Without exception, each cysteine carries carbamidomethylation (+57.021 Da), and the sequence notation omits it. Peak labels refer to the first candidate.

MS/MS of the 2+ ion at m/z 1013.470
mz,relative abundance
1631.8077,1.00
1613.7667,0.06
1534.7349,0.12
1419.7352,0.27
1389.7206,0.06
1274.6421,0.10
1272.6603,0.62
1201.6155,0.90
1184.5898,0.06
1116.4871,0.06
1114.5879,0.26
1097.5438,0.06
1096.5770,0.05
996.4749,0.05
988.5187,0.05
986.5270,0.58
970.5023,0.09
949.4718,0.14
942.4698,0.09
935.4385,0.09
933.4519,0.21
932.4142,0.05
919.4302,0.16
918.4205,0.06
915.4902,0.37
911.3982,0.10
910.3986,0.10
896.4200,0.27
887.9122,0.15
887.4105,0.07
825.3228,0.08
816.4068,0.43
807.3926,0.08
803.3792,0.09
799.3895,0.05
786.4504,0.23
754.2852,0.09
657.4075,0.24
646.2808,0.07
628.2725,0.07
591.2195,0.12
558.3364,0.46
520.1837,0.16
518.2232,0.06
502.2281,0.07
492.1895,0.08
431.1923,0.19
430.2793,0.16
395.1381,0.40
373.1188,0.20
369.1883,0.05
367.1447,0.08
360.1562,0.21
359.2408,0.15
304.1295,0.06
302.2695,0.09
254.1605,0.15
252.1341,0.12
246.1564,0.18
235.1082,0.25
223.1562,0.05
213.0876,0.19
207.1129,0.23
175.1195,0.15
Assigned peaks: y1 175.1195; y2 246.1564; y3 359.2408; y4 430.2793; y6 558.3364; y7 657.4075; y8 786.4504; y9 915.4902; y10 986.5270; y11 1114.5879; y12 1201.6155; y13 1272.6603; y14 1419.7352; y15 1534.7349; y16 1631.8077; y16^2 816.4068; y17^2 896.4200; b2 235.1082; b3 395.1381; b4 492.1895; b6 754.2852; b7 825.3228; y11-18 1096.5770; y12-17 1184.5898; y16-18^2 807.3926; y17-18^2 887.4105; y17-17^2 887.9122; a2 207.1129; a3 367.1447; int PD 213.0876; int PDF 360.1562; int CPD 373.1188; int PDFA 431.1923; int PDFAS 518.2232; int CPDF 520.1837; int PDFASQ 646.2808
ID: AYCPDFASQAEEVGAAIAR, 99%
Chemical formula: C87H132N24O30S; Theoretical neutral mass: 2024.9262 Da; Explained intensity: 79%; Bond coverage: 16 of 18; Stretches of unproven order: A1-Y2, G14-A15

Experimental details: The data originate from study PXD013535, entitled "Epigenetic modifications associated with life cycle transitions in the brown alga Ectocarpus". The sample under study is from Ectocarpus siliculosus. The proteins were cleaved with trypsin. Fragmentation was carried out by HCD, with Q Exactive HF-X as the instrument.